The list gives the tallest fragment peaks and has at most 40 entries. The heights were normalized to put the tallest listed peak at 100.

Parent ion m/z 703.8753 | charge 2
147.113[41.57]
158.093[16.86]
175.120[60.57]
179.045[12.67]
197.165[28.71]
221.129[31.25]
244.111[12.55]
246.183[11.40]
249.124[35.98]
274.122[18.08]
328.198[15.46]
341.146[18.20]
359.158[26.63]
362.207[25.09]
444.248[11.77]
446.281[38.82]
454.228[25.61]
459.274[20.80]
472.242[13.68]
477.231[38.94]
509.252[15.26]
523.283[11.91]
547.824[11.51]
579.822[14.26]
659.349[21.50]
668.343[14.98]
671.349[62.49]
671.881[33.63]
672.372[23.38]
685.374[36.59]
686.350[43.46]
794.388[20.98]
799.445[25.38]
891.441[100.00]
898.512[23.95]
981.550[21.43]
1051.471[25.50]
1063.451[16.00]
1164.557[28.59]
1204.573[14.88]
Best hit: TFIM[Oxidation]VKPDGVQR
Confidence in the match: firm
Order taken from the database: T1-F2, P7-D8, G9-Q11
Fragment matches:
147.113[41.57] [unassigned]
158.093[16.86] [y1-17]
175.120[60.57] [y1]
179.045[12.67] [unassigned]
197.165[28.71] [unassigned]
221.129[31.25] [a2]
244.111[12.55] [unassigned]
246.183[11.40] [unassigned]
249.124[35.98] [b2]
274.122[18.08] [unassigned]
328.198[15.46] [unassigned]
341.146[18.20] [unassigned]
359.158[26.63] [unassigned]
362.207[25.09] [b3]
444.248[11.77] [unassigned]
446.281[38.82] [unassigned]
454.228[25.61] [unassigned]
459.274[20.80] [y4]
472.242[13.68] [unassigned]
477.231[38.94] [unassigned]
509.252[15.26] [b4]
523.283[11.91] [y9^2]
547.824[11.51] [y10-64^2]
579.822[14.26] [y10^2]
659.349[21.50] [unassigned]
668.343[14.98] [unassigned]
671.349[62.49] [y6]
671.881[33.63] [prec-64^2]
672.372[23.38] [unassigned]
685.374[36.59] [unassigned]
686.350[43.46] [unassigned]
794.388[20.98] [unassigned]
799.445[25.38] [y7]
891.441[100.00] [unassigned]
898.512[23.95] [y8]
981.550[21.43] [y9-64]
1051.471[25.50] [unassigned]
1063.451[16.00] [unassigned]
1164.557[28.59] [unassigned]
1204.573[14.88] [unassigned]
Likely co-fragmented peptide: KIIC[Carbamidomethyl]PPGMAYGAK/2 at m/z 703.37, with y1 147.113, y8 794.388, y9 891.441, y10 1051.471, y11 1164.557

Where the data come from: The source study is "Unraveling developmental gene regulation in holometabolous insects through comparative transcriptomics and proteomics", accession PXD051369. Taxon: Bombyx mori. The sample: material: whole animal; time: pupa, day 3 post-pupation; stage: pupa. The enzyme used for digestion was trypsin. Mass spectrometer Orbitrap Exploris 480, fragmentation HCD.